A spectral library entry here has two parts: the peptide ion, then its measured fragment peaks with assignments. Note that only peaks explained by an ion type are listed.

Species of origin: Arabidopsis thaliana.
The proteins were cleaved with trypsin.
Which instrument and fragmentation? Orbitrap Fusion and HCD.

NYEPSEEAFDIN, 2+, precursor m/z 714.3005
120.080 45 F immonium
133.060 100 y1
136.075 17 Y immonium
217.082 13 int(SE)
229.118 22 y2-NH3
246.145 28 y2
250.119 47 a2
261.087 24 b2-NH3
263.103 30 int(FD)
278.114 52 b2
296.125 21 int(EPS-H2O)
314.135 26 int(EPS)
334.140 28 int(AFD)
346.126 10 int(SEE)
390.131 8 b3-NH3
407.157 52 b3
417.163 9 int(SEEA)
443.177 53 int(EPSE)
463.184 8 int(EAFD)
514.215 38 int(PSEEA)
661.283 13 int(PSEEAF)
720.286 8 b6
849.326 21 b7
902.358 9 b8-H2O
903.341 11 b8-NH3
920.364 17 b8
Probability: 0.99

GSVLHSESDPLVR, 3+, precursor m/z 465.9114
110.071 33 H immonium
117.065 12 a2
145.060 13 b2
175.118 30 y1
183.149 10 int(PL-CO)
211.144 11 int(PL)
225.097 8 int(HS)
226.117 10 b3-H2O
242.665 31 y4(2+)
251.150 25 int(LH)
274.186 23 y2
387.270 25 y3
484.323 100 y4
520.261 13 y9(2+)
520.761 16 y9(2+) M+1
567.793 8 y10-H2O(2+)
686.376 11 y6
902.451 23 y8
Probability: 0.99

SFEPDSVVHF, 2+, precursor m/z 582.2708
84.044 2 E-H2O immonium
102.054 2 E immonium
110.071 10 H immonium
120.080 8 F immonium
207.113 100 a2
213.088 3 int(PD)
235.108 38 b2
237.134 5 int(VH)
285.133 4 y2-H2O
300.120 4 int(PDS)
303.146 37 y2
364.151 3 b3
399.190 5 int(PDSV)
400.703 12 y7(2+)
402.215 13 y3
498.256 5 int(PDSVV)
501.278 5 y4
588.316 12 y5
635.314 8 int(PDSVVH)
703.345 8 y6
782.385 3 y7-H2O
800.397 45 y7
911.431 8 y8-H2O
929.430 6 y8
Probability: 0.99

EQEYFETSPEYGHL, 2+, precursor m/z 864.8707
102.055 15 a1
110.071 16 H immonium
120.081 21 F immonium
136.075 36 Y immonium
240.098 100 b2-H2O
241.082 15 b2-NH3
258.108 33 b2
269.160 46 y2
326.180 23 y3
369.141 80 b3-H2O
387.149 21 b3
447.186 11 int(PEYG)
489.243 22 y4
532.205 13 b4-H2O
584.249 18 int(PEYGH)
715.341 89 y6
802.374 35 y7
903.428 32 y8
1014.446 27 y9-H2O
1032.466 29 y9
1179.533 41 y10
1342.593 17 y11
Probability: 0.99

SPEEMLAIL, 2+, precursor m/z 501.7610
86.096 100 L/I immonium
132.102 37 y1
185.092 2 b2
199.108 4 int(PE-CO)
227.101 4 int(PE)
245.186 8 y2
296.124 2 b3-H2O
314.133 3 b3
356.146 16 int(PEE)
443.178 9 b4
487.187 11 int(PEEM)
556.202 3 b5-H2O
574.219 15 b5
659.307 8 a6
669.291 5 b6-H2O
671.308 6 int(PEEMLA)
687.305 13 b6
730.344 5 a7
740.327 9 b7-H2O
758.340 17 b7
Probability: 0.99